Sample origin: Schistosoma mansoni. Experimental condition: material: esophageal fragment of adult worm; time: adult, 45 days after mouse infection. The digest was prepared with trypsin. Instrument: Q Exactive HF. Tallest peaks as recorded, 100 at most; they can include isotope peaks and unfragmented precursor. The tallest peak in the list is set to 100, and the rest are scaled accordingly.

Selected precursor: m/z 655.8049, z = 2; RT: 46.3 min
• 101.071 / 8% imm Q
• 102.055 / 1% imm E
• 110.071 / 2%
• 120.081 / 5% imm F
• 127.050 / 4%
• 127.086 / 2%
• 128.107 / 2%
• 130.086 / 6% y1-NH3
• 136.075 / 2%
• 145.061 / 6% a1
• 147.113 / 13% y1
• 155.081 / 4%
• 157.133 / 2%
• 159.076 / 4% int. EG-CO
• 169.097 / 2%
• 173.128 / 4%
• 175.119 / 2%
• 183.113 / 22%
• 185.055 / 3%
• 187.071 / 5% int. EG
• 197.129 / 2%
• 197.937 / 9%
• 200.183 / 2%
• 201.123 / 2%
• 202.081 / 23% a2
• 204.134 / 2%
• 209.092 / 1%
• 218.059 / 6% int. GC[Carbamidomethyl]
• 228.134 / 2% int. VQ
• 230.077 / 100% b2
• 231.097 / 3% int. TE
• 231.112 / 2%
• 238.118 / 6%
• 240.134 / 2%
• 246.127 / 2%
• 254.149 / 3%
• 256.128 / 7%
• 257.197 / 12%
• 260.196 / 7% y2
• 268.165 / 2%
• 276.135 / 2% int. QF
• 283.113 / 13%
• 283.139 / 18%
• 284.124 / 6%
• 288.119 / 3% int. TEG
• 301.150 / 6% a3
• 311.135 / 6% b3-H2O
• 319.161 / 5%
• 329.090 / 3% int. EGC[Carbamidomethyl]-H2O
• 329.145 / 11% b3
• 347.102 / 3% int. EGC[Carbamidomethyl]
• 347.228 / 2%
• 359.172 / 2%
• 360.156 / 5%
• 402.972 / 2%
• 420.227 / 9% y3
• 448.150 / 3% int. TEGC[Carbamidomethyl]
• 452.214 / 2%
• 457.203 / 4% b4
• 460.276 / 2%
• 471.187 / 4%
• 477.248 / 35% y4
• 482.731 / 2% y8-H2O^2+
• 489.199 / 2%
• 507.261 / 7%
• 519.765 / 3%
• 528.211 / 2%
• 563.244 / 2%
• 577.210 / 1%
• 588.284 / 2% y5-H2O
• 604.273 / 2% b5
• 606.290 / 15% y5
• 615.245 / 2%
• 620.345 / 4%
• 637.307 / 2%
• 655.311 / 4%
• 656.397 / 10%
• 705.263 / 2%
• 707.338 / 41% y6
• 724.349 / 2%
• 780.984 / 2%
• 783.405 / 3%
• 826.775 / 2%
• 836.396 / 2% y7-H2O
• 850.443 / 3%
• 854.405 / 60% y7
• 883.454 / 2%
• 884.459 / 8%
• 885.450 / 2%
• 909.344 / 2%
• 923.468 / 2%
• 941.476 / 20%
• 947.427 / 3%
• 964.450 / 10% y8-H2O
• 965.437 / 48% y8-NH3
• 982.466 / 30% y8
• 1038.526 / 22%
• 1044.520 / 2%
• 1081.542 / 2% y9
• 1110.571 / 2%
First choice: [Carbamidomethyl]-DGVQFTEGC[Carbamidomethyl]IK
Estimated probability: 65%
Runners-up: none
Neutral mass: 1309.595 Da